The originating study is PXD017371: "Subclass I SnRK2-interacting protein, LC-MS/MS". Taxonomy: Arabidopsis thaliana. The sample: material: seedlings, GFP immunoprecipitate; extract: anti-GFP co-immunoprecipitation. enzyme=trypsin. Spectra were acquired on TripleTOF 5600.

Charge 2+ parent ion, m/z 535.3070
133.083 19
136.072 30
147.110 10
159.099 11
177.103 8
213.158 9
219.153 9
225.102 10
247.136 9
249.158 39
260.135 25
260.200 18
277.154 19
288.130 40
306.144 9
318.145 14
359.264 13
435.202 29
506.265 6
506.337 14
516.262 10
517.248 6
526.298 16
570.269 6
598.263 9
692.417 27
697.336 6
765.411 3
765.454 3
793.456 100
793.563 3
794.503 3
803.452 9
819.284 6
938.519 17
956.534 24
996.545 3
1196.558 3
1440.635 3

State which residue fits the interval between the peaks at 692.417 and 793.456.
Gap: 101.039 | Match: threonine (T) | Residue mass: 101.048

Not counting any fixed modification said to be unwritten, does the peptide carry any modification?
No, nothing to report.

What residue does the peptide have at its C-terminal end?
The residue is lysine (K).

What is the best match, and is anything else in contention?
LYTWFVLK (0.99)

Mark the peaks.
  147.110 y1
  213.158 internal VL
  249.158 a2
  260.200 y2
  277.154 b2
  359.264 y3
  435.202 internal TWF
  506.337 y4
  526.298 p-18(2+)
  598.263 internal YTWF
  692.417 y5
  793.456 y6
  938.519 y7-18
  956.534 y7